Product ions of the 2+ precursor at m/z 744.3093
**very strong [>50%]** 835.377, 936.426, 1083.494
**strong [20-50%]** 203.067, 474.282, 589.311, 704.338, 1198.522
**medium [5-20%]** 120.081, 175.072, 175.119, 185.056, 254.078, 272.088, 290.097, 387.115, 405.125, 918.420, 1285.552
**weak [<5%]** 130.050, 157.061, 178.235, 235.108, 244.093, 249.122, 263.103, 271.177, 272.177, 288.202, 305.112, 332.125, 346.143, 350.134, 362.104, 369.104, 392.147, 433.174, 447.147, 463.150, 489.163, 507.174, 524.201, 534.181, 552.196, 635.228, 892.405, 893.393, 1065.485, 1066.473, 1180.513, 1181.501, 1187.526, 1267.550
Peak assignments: 175.12 = y1; 288.20 = y2; 474.28 = y3; 589.31 = y4; 704.34 = y5; 835.38 = y6; 936.43 = y7; 1083.49 = y8; 1198.52 = y9; 1285.55 = y10; 203.07 = b2; 290.10 = b3; 405.13 = b4; 552.20 = b5; 271.18 = y2-NH3; 918.42 = y7-H2O; 1065.49 = y8-H2O; 1066.47 = y8-NH3; 1180.51 = y9-H2O; 1181.50 = y9-NH3; 1267.55 = y10-H2O; 185.06 = b2-H2O; 272.09 = b3-H2O; 387.12 = b4-H2O; 534.18 = b5-H2O; 635.23 = b6-H2O; 175.07 = a2; 524.20 = a5; 235.11 = internal DF-CO; 249.12 = internal FT; 263.10 = internal DF; 332.13 = internal SDF-H2O; 350.13 = internal SDF; 362.10 = internal MDD; 463.15 = internal TMDD; 120.08 = Imm-F
Suggested sequence: DSSDFTMDDWIR
Chance of being right: 99%
Precursor mass error: +0.4 ppm; Backbone bonds with an ion: 10 of 11; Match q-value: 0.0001; Source protein: asparaginase (LOC113503173, A0A7E5WJA0); Position in protein: 85-96; Taxon: Trichoplusia ni; Precursor neutral mass: 1486.604 Da; Residues whose order the peaks leave open: D1-S2

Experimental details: The study's record names Spodoptera frugiperda and Trichoplusia ni. Sample conditions: strain: High Five; material: cells; extract: tryptic peptides, high pH reversed-phase prefractionated; method: MaxQuant Andromeda peak list, HCD FTMS. Protein digestion was performed with trypsin. These are deconvoluted peaks, so an ion of higher charge, the precursor included, can appear at its 1+ m/z.